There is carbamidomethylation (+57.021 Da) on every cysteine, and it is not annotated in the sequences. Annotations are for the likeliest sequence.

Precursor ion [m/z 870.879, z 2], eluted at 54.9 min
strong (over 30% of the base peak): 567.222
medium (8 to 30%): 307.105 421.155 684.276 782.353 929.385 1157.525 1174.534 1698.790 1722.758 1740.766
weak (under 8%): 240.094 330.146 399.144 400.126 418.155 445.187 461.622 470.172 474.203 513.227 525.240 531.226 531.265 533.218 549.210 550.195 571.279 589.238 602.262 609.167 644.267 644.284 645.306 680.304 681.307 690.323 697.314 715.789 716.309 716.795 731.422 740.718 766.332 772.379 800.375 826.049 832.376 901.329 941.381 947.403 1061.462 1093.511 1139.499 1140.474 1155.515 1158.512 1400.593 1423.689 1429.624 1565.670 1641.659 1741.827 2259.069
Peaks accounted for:
y2 +CQ 307.105
y3 +Y 470.172
y4 +P 567.222
y5 +L 680.304
y7 +M(+15.99)N 941.381
b5 644.284
b7 +GV 800.375
b8 +M(+15.99) 947.403
b9 +N 1061.462
b10 +L 1174.534
y4-H2O 549.210
y4-NH3 550.195
b2-NH3 240.094
b3-H2O 399.144
b3-NH3 400.126
b6-NH3 684.276
b7-H2O 782.353
b8-H2O 929.385
b10-NH3 1157.525
a7 772.379
int(PYC) 421.155
int(CING) 445.187
Sequence: QQCINGVM(+15.99)NLPYCQ
Assignment confidence: 0.99
PTMs: oxidation on M8 | Calculated mass: 1739.7429 Da | Bond coverage: 7 of 13 | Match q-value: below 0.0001 | Measured neutral mass: 1739.743 Da | Residues whose order the peaks leave open: Q1-N5, G6-V7, C13-Q14

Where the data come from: The digest was prepared with trypsin. Mass spectrometer: timsTOF Pro.